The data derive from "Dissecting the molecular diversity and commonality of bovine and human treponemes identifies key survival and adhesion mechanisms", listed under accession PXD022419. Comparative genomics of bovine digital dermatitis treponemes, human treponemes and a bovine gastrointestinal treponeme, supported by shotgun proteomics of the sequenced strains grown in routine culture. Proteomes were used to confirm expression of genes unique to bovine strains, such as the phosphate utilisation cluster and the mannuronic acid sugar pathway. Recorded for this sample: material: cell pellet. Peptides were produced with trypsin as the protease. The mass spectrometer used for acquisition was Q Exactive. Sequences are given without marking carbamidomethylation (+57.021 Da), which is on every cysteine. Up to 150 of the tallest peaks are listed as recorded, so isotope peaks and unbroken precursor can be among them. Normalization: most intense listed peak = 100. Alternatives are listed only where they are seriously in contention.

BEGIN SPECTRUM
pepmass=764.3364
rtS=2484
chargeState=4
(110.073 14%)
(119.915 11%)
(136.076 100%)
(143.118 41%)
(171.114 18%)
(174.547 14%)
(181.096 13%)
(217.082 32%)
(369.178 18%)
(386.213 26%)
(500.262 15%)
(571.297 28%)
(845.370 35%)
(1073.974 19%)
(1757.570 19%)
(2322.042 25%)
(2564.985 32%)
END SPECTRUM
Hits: {"GISELTSENSETAHGGYDPTYCNANPNR": "60%", "none of these": "40%"}
Annotated peaks: 110.073 is H immonium | 136.076 is Y immonium | 143.118 is a2 | 171.114 is b2 | 217.082 is int. SE | 369.178 is b4-H2O | 386.213 is y3 | 500.262 is b5 | 571.297 is y5 | 845.370 is y7